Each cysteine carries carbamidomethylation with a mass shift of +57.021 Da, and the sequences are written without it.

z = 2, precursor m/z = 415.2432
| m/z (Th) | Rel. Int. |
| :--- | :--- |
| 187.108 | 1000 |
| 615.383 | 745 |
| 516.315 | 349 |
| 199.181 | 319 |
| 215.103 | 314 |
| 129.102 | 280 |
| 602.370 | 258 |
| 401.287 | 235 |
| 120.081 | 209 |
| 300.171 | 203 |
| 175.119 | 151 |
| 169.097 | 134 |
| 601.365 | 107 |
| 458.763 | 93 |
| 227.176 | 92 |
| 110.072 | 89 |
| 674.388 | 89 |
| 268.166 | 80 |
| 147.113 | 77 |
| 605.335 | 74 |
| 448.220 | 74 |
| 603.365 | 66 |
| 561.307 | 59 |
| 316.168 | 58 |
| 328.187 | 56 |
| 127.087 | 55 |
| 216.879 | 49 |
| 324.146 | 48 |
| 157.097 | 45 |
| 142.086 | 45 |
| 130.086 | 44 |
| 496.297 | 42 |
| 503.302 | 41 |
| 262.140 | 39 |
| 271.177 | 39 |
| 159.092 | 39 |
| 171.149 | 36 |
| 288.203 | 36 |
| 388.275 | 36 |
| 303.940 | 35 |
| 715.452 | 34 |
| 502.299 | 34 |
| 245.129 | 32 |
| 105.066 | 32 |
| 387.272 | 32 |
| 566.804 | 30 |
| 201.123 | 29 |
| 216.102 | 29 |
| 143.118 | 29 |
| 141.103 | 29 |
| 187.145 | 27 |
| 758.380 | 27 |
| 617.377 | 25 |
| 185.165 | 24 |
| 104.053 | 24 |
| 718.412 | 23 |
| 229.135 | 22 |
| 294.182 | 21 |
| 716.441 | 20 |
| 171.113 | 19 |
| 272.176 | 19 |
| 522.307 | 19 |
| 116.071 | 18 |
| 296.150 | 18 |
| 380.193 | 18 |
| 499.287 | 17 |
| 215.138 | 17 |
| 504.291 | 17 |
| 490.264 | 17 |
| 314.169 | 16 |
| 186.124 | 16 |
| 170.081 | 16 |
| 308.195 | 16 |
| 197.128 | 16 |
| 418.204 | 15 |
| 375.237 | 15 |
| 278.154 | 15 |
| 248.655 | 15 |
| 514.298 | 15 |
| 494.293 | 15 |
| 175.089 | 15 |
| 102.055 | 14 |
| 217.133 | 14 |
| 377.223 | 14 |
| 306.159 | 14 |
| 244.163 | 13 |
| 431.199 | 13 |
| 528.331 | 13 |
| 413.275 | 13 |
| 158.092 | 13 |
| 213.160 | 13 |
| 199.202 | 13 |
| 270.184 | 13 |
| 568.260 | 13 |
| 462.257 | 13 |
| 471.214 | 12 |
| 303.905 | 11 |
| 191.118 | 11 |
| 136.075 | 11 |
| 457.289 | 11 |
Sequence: DVVDLIR
Confidence: 98%
Monoisotopic mass: 828.4705 Da | Matched intensity: 49% | Bond coverage: 5 of 6 | Neutral mass: 828.472 Da | Order not shown by the fragments: D1-V2
Fragment ions: 187.108 -> a2; 615.383 -> y5; 516.315 -> y4; 199.181 -> LI-CO internal; 215.103 -> b2; 401.287 -> y3; 175.119 -> y1; 227.176 -> LI internal; 328.187 -> VDL internal; 271.177 -> y2-NH3; 288.203 -> y2; 499.287 -> y4-NH3; 314.169 -> b3; 308.195 -> y5(2+); 158.092 -> y1-NH3

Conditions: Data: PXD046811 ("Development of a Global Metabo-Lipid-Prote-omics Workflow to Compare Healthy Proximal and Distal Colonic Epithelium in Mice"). The biological material was derived from Mus musculus. Experimental condition: genotype: wild type; health: healthy. The sample was digested using trypsin. MS2 spectra: HCD, acquired on Q Exactive HF-X.